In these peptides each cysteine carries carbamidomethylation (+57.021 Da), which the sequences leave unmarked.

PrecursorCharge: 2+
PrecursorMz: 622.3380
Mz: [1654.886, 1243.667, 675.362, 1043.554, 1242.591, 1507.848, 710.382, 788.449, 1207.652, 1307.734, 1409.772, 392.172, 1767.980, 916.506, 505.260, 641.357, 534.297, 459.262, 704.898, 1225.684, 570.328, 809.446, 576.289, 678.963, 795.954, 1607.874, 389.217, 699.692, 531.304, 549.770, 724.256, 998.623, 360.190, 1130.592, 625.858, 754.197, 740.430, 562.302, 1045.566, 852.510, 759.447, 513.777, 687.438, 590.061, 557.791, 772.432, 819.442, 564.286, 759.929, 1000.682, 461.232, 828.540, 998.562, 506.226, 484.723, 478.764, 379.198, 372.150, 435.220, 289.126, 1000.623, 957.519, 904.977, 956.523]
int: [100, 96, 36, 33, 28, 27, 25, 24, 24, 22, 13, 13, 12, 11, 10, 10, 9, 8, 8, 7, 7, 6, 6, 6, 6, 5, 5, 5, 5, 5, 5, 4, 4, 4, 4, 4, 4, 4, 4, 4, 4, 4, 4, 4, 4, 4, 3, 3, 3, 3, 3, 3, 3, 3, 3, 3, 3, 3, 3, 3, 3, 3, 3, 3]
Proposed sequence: LSSFVTK(+86.04)GYR
How sure: unlikely
Alternatives: none found
What each peak is: b4 (435.22) | y7²⁺ (478.76) | b5 (534.30) | y5 (710.38) | y6 (809.45) | y7 (956.52) | y7 isotope (957.52) | y8 (1043.55) | y9 (1130.59) | precursor (1243.67)

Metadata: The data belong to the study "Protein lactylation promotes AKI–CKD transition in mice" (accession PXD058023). Taxon: Mus musculus. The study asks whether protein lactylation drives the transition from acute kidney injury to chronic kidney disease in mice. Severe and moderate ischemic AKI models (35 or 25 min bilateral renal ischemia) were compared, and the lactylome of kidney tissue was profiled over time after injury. The digest was prepared with trypsin. The experiment used timsTOF Pro as its mass spectrometer. Multiply charged fragments may be listed at their singly charged m/z, since the data were charge-deconvoluted.